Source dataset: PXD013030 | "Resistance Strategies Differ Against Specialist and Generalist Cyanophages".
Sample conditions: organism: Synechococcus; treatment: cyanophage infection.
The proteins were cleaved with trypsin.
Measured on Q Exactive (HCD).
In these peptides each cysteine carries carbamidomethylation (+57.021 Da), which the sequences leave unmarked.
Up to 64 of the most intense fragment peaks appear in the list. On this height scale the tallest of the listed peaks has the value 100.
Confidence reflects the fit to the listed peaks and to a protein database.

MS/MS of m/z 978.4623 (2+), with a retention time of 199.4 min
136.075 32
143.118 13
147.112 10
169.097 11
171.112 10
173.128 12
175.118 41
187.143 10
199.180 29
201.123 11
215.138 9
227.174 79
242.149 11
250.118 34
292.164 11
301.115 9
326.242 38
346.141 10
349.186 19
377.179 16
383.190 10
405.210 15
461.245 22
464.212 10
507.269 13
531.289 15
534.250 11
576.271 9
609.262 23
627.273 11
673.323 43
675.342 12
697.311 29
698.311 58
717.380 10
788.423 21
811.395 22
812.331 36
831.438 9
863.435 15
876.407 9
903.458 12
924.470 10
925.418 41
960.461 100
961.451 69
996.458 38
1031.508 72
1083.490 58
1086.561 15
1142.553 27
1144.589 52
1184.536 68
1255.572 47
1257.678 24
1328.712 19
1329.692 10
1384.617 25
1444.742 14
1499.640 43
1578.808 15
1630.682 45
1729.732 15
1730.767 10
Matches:
- LLVMDEATSALDYETER - confident, 99%
Chemical formula: C83H134N20O32S; Calculated mass: 1954.9194 Da; Precursor mass error: -4.8 ppm; Matched intensity: 55%; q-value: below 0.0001; Observed mass: 1954.910 Da; Residues whose order the peaks leave open: T15-E16
Annotation:
136.075: imm(Y)
175.118: y1
199.180: a2
227.174: b2
326.242: b3
346.141: int VMD
405.210: y3
534.250: y4
697.311: y5
812.331: y6
925.418: y7
960.461: b9
996.458: y8
1031.508: b10
1083.490: y9
1144.589: b11
1184.536: y10
1255.572: y11
1384.617: y12
1499.640: y13
1630.682: y14